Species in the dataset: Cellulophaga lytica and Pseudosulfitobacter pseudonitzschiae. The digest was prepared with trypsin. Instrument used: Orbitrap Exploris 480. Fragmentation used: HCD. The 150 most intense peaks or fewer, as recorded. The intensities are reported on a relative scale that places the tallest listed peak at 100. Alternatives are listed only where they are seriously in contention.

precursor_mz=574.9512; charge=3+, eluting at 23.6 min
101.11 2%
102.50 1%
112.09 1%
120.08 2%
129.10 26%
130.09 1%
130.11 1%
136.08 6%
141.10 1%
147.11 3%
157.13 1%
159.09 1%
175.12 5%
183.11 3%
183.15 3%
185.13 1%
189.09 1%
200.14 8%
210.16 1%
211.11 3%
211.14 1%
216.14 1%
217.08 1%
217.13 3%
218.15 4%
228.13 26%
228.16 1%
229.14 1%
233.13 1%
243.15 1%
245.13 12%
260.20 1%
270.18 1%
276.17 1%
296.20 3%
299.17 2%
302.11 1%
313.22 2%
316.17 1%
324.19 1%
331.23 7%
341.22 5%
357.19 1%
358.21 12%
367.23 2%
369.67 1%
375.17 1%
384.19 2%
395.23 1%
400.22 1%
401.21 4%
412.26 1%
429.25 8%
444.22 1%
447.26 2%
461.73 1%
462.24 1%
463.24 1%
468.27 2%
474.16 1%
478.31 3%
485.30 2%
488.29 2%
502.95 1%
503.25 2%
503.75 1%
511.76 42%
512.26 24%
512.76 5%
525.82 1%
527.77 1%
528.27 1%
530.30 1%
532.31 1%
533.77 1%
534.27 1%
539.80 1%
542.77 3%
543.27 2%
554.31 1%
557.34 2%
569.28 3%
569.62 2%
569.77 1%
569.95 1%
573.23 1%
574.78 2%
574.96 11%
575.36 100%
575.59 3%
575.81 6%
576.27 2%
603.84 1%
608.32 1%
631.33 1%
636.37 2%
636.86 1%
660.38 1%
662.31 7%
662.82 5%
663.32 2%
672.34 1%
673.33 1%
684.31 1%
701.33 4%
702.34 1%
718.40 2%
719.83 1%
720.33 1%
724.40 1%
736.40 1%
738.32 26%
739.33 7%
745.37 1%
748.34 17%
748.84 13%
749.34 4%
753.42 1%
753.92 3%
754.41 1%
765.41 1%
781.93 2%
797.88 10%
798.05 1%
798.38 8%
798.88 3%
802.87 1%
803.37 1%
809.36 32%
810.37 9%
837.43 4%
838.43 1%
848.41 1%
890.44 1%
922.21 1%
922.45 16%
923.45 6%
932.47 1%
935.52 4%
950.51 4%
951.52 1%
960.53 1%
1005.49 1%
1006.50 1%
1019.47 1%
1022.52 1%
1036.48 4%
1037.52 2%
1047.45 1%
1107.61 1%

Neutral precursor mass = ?
Using (m/z − 1.00728) × 3, the mass is 1721.832 Da.

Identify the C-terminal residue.
R (arginine).

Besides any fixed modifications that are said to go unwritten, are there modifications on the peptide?
No, none.

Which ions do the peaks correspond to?
y1 +R	175.12
y4 +PGR	485.30
y4++	243.15
y8	1022.52
y8++	511.76
y9++ +D	569.28
y10++ +W	662.31
y11++ +D	719.83
y12++ +G	748.34
y13++ +V	797.88
b4	400.22
b6 +WD	701.33
y4-NH3	468.27
y5-NH3	631.33
y5-NH3++	316.17
y6-NH3	745.37
y8-NH3	1005.49
y8-NH3++	503.25
b2-H2O	210.16
b2-NH3	211.14
a1	101.11
a6	673.33
int(PYN)	375.17
int(GDWD)	474.16
imm(R-NH3)	112.09
imm(Y)	136.08
imm(W)	159.09
y8-NH3++ isotope	503.75
y8++ isotope	512.26
y8++ 2nd isotope	512.76
y9++ isotope	569.77
y10++ isotope	662.82
y10++ 2nd isotope	663.32
y11++ isotope	720.33
y12++ isotope	748.84
y12++ 2nd isotope	749.34
y13++ isotope	798.38
y13++ 2nd isotope	798.88
y8-NH3 isotope	1006.50

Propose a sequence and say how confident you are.
KVGDWDPYNYPGRR - 0.99

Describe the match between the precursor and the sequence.
Taking 574.9497 as the calculated m/z, the error equals +2.5 ppm.